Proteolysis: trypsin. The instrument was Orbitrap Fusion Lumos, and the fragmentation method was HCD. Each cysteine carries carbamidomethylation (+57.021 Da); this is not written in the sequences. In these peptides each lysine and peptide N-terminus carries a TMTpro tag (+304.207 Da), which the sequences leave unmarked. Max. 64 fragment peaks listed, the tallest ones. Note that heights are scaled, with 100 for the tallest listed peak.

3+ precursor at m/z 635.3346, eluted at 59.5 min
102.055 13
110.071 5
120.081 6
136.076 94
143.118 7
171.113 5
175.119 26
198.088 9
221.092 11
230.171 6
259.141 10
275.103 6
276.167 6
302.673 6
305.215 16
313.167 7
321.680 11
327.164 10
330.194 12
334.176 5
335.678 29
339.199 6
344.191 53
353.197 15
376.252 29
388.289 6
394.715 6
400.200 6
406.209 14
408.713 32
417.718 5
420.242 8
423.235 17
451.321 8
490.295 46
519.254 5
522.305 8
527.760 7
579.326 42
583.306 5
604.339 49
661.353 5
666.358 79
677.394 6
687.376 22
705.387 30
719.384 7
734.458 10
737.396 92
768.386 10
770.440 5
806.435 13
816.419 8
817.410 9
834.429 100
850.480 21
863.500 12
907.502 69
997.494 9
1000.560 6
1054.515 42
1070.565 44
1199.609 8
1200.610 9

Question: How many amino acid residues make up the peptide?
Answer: Residues: 15.

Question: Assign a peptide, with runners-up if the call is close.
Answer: ANNTEYGLASGVFTR (99%)

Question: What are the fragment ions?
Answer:
  834.429 b5
  136.076 imm. Y
  737.396 y7
  666.358 y6
  907.502 y9
  604.339 b3
  490.295 b2
  1070.565 y10
  1054.515 b7
  579.326 y5
  705.387 b4
  376.252 b1
  175.119 y1
  687.376 b4-H2O
  850.480 y8
  423.235 y3
  305.215 cleaved tag
  406.209 y3-NH3
  806.435 a5
  102.055 imm. E
  221.092 internal-YG
  259.141 y2-NH3
  817.410 b5-NH3
  997.494 b6
  1200.610 y11 isotope
  1199.609 y11
  816.419 b5-H2O
  522.305 y4
  143.118 internal-GL-CO
  719.384 y7-H2O
  276.167 y2
  120.081 imm. F
  677.394 a4
  171.113 internal-GL
  334.176 internal-YGL